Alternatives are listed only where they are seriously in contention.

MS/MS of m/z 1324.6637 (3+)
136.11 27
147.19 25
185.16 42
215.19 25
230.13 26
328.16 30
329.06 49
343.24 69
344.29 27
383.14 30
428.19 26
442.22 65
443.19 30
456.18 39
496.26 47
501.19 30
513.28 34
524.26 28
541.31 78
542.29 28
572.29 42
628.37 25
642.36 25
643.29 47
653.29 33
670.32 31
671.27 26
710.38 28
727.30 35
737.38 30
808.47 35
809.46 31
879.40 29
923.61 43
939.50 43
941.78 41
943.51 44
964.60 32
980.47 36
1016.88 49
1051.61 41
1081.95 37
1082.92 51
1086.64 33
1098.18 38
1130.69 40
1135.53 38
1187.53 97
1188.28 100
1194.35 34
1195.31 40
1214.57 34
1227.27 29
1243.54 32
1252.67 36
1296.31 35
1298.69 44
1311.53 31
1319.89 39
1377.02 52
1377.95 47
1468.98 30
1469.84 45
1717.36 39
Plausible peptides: {"LVDNVEGPVISSNGSMPLMFRGEEVVEFPQEELPVK": "90%"}
Mods: none
Error: -0.1 ppm
Intensity explained: 38%
Bonds covered: 16 of 35
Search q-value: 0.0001
Protein: Spindle and centriole-associated protein 1 (Spice1, Q8C804)
Residues: 477-512
Taxon: Mus musculus
Measured neutral mass: 3970.969 Da
Annotated peaks:
y1: 147.19
y3: 343.24
y4: 456.18
y8: 939.50
y9: 1086.64
y18^2: 1081.95
y20^2: 1187.53
y21^2: 1252.67
y22^2: 1296.31
y26^2: 1468.98
y29^3: 1082.92
b3: 328.16
b4: 442.22
b5: 541.31
b6: 670.32
b7: 727.30
b9: 923.61
b5-NH3: 524.26
b6-NH3: 653.29
b7-NH3: 710.38
a2: 185.16
a6: 642.36
b5 isotope: 542.29

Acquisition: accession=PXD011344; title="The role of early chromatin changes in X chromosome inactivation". The sample was prepared from Mus musculus. Experimental condition: strain: TX1072 female embryonic stem cell line or derived clone; material: embryonic stem cell nuclear extract; extract: anti-FLAG immunoprecipitation, on-bead digest. The enzyme used for digestion was trypsin. Precursors were fragmented using HCD; instrument: Orbitrap Fusion. Fragment tolerance: 0.5 m/z.